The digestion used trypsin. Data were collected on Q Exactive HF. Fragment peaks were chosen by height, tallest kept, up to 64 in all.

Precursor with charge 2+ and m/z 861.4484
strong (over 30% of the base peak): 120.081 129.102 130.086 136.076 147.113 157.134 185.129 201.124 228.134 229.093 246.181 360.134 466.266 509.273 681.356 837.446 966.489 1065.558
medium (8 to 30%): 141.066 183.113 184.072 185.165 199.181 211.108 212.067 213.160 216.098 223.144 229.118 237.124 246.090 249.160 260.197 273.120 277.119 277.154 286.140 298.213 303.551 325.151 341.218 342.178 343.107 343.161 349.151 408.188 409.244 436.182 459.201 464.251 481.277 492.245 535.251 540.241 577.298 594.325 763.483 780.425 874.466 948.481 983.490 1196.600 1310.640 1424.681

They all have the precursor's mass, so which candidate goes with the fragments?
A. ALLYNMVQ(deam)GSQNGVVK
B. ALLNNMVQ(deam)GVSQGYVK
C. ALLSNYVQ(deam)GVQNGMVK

ALLNNMVQ(deam)GVSQGYVK, listed as B. b and y ions matched to peaks: 5 for A, 15 for B and 5 for C.

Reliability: very strong
Assigned peaks: 147.11 y(1); 246.18 y(2); 409.24 y(3); 466.27 y(4); 594.33 y(5); 681.36 y(6); 780.43 y(7); 837.45 y(8); 966.49 y(9); 1065.56 y(10); 1196.60 y(11); 1310.64 y(12); 1424.68 y(13); 185.13 b(2); 298.21 b(3); 129.10 y(1)-H2O; 130.09 y(1)-NH3; 577.30 y(5)-NH3; 948.48 y(9)-H2O; 509.27 b(5)-NH3; 157.13 a(2); 201.12 int VQ(deam)-CO; 216.10 int SQ; 228.13 int LN; 229.09 int NN; 229.12 int VQ(deam); 246.09 int NM; 273.12 int SQG; 286.14 int VQ(deam)G; 341.22 int LLN; 342.18 int LNN; 349.15 int QGY; 360.13 int NNM; 436.18 int SQGY; 459.20 int NNMV; 136.08 imm(Y)